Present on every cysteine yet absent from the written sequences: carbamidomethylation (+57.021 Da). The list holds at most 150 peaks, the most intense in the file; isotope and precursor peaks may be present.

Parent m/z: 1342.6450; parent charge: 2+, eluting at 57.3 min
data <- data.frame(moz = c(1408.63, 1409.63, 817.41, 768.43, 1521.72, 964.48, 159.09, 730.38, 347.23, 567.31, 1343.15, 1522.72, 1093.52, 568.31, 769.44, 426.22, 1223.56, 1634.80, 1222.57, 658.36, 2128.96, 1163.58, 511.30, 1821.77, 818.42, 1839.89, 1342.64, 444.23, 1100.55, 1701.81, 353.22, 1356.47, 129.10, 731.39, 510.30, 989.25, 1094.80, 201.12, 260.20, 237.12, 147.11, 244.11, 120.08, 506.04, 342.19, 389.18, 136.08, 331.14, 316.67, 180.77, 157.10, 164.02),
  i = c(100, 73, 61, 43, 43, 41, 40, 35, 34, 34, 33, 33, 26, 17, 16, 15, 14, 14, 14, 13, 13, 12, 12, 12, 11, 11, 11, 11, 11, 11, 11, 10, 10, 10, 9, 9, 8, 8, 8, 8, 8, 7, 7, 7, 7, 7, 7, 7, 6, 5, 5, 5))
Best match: IGWSLTTSGM(ox)LLGEEEFSYGYSLK, confident
Modified residues: oxidation on M10
Bonds covered: 15 of 23
Protein match: Heterogeneous nuclear ribonucleoprotein U (HNRNPU, Q00839)
Measured neutral mass: 2683.275 Da
Labelled peaks: 1408.63 = y12 | 1409.63 = y12 iso1 | 817.41 = y7 | 1521.72 = y13 | 964.48 = y8 | 159.09 = Imm-W | 730.38 = y6 | 347.23 = y3 | 567.31 = y5 | 1343.15 = precursor++ iso1 | 1522.72 = y13 iso1 | 1093.52 = y9 | 568.31 = y5 iso1 | 426.22 = b4-H2O | 1223.56 = y10 iso1 | 1634.80 = y14 | 1222.57 = y10 | 658.36 = b6 | 1163.58 = b11 | 818.42 = y7 iso1 | 1342.64 = precursor++ | 444.23 = b4 | 129.10 = y1-H2O | 510.30 = y4 | 201.12 = internal SL | 260.20 = y2 | 147.11 = y1 | 244.11 = internal GW | 120.08 = Imm-F | 136.08 = Imm-Y | 331.14 = internal GWS

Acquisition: The sample comes from Homo sapiens. Digest: trypsin. Spectra were acquired by HCD fragmentation.